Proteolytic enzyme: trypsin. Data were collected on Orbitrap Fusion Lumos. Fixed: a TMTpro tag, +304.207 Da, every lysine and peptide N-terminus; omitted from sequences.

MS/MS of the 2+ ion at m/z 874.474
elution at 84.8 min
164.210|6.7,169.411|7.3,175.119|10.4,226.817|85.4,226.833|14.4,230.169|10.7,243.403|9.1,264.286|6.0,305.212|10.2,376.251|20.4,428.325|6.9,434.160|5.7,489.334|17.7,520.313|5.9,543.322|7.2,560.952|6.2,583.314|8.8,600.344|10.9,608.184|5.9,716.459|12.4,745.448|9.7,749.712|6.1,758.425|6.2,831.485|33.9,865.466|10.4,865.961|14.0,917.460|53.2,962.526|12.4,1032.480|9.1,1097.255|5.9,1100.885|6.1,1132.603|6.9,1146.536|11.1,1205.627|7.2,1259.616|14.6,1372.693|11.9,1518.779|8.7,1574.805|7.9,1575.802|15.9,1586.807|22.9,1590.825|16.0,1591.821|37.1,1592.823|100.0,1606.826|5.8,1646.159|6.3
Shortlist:
1. ALLNDMWGPGLTR	firm
PTMs: only the fixed ones
Theoretical neutral mass: 1746.9412 Da
Backbone bonds with an ion: 9 of 12
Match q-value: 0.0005
What each peak is: 175.12 is y1, 305.21 is whole tag, 376.25 is b1, 489.33 is b2, 543.32 is y5, 583.31 is y6-NH3, 600.34 is y6, 716.46 is b4, 831.49 is b5, 865.47 is p-H2O++, 865.96 is p-NH3++, 917.46 is y8, 962.53 is b6, 1032.48 is y9, 1146.54 is y10, 1205.63 is b8, 1259.62 is y11, 1372.69 is y12